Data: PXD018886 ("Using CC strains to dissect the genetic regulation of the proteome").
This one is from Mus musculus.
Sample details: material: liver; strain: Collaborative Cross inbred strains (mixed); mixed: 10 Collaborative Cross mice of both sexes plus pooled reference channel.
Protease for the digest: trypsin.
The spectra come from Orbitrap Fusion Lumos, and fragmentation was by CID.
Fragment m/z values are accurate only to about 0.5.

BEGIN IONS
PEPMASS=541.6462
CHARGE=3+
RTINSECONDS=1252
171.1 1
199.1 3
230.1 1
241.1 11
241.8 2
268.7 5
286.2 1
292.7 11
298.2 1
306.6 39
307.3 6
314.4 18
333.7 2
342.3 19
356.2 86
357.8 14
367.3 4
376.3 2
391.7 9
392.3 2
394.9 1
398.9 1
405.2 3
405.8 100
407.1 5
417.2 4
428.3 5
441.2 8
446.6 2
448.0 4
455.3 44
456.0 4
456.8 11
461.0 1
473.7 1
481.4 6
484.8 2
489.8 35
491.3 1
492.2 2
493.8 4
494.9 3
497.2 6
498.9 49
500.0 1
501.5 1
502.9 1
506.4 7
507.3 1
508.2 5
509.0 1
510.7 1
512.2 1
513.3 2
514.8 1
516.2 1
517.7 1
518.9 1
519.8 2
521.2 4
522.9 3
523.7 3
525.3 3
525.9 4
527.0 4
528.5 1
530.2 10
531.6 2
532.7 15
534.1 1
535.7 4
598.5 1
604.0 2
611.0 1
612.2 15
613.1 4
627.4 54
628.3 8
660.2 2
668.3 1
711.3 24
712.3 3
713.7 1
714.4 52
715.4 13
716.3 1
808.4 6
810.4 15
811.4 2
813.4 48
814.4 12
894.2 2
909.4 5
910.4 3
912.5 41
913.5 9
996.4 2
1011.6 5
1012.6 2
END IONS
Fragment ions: 417.2 is y3+ +LER; 530.2 is y4+ +I; 627.4 is y5+ +P; 314.4 is y5++; 714.4 is y6+ +S; 357.8 is y6++; 813.4 is y7+ +V; 407.1 is y7++; 912.5 is y8+ +V; 456.8 is y8++; 1011.6 is y9+ +V; 506.4 is y9++; 367.3 is b1+ +(+229.16)-H; 481.4 is b2+ +N; 241.1 is b2++; 612.2 is b3+ +M; 306.6 is b3++; 711.3 is b4+ +V; 356.2 is b4++; 810.4 is b5+ +V; 405.8 is b5++; 909.4 is b6+ +V; 455.3 is b6++; 498.9 is b7++ +S; 604.0 is b9++ +PI; 513.3 is y4-NH3+; 489.8 is b7-H2O++; 613.1 is b3+ 13C; 628.3 is y5+ 13C; 712.3 is b4+ 13C; 715.4 is y6+ 13C; 811.4 is b5+ 13C; 814.4 is y7+ 13C; 910.4 is b6+ 13C; 913.5 is y8+ 13C; 1012.6 is y9+ 13C
First choice: (+229.16)-HNMVVVSPILER [0.99]
Monoisotopic mass: 1621.9177 Da | Explained intensity: 80% | Backbone bonds with an ion: 9 of 11 | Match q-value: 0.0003 | Protein's organism: Mus musculus | Neutral mass: 1621.917 Da